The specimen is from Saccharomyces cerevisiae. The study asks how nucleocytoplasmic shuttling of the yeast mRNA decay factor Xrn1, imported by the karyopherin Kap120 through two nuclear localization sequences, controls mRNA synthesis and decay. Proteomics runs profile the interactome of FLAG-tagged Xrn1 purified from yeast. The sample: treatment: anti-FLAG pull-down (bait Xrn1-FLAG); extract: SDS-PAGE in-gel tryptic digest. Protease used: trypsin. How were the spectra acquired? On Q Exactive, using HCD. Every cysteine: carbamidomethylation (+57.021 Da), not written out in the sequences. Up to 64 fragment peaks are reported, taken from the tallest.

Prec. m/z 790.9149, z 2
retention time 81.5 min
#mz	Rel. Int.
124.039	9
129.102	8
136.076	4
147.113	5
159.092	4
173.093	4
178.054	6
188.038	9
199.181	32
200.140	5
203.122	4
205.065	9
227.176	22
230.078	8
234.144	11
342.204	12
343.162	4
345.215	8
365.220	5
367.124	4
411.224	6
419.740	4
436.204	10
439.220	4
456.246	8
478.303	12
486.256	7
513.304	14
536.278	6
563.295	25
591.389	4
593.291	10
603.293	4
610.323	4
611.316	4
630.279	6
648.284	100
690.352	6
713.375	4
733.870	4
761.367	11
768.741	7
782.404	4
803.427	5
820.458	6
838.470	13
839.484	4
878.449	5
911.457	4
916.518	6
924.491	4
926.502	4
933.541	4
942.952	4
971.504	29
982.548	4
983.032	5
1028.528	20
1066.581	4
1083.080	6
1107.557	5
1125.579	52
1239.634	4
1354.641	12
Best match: IIDNPGPLIPDSDSK
Probability: 99%
Elemental formula: C69H113N17O25; Theoretical neutral mass: 1579.8094 Da; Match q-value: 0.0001; From protein: Putative ATP-dependent RNA helicase YLR419W (YLR419W, Q06698); Location: 531-545; Organism: Saccharomyces cerevisiae
Ions assigned: 147.113 y1 | 234.144 y2 | 436.204 y4 | 648.284 y6 | 761.367 y7 | 971.504 y9 | 486.256 y9++ | 1028.528 y10 | 1125.579 y11 | 563.295 y11++ | 1239.634 y12 | 1354.641 y13 | 227.176 b2 | 342.204 b3 | 456.246 b4 | 610.323 b6 | 820.458 b8 | 933.541 b9 | 129.102 y1-H2O | 630.279 y6-H2O | 611.316 y12-H2O++ | 439.220 b4-NH3 | 593.291 b6-NH3 | 690.352 b7-NH3 | 803.427 b8-NH3 | 916.518 b9-NH3 | 199.181 a2 | 782.404 parent-NH3++ | 230.078 internal DN | 343.162 internal IDN | 365.220 internal PGPL | 478.303 internal PGPLI